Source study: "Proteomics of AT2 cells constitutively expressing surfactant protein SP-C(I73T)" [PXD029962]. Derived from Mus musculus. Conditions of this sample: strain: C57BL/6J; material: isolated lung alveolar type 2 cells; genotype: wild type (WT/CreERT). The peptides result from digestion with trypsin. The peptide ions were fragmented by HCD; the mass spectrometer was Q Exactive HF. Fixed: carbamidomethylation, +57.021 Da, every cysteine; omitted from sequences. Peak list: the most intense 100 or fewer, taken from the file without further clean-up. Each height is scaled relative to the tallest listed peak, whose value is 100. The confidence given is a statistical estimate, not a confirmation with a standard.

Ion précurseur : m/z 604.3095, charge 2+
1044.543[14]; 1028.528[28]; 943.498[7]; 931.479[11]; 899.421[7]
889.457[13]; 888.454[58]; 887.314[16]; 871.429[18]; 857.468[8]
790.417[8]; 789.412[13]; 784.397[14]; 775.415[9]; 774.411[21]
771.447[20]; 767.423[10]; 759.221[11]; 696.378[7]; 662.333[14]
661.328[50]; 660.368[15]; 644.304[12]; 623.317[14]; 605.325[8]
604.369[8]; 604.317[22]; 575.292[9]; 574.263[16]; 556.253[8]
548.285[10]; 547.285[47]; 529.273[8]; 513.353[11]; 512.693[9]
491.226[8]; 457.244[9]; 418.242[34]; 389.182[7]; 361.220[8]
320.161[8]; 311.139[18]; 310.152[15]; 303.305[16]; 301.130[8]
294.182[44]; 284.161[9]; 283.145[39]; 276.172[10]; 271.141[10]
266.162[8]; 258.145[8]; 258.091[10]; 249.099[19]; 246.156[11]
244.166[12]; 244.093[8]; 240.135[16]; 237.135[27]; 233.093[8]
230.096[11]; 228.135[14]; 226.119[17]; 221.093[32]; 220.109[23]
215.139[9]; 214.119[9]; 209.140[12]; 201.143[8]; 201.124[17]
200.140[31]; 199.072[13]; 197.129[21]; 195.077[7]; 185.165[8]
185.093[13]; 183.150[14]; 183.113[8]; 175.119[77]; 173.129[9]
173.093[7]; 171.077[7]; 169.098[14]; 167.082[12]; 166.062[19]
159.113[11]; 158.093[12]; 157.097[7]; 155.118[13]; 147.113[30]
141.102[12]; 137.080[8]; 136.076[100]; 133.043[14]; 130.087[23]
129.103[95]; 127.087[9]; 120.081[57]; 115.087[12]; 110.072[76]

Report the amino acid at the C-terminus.
Arginine, R.

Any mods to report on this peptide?
No reportable modification.

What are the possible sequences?
YGVNLNEATAR [very strong]

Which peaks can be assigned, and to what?
m/z 136.08: Y immonium
m/z 175.12: y(1)
m/z 888.45: y(8)
m/z 661.33: b(6)
m/z 547.29: b(5)
m/z 418.24: y(4)
m/z 221.09: b(2)
m/z 774.41: y(7)
m/z 871.43: y(8)-NH3
m/z 1044.54: y(10)
m/z 662.33: b(6) M+1
m/z 889.46: y(8) M+1
m/z 158.09: y(1)-NH3
m/z 644.30: b(6)-NH3
m/z 246.16: y(2)
m/z 548.29: b(5) M+1
m/z 271.14: GVN internal
m/z 775.42: y(7) M+1
m/z 529.27: b(5)-H2O
m/z 320.16: b(3)
m/z 137.08: Y immonium M+1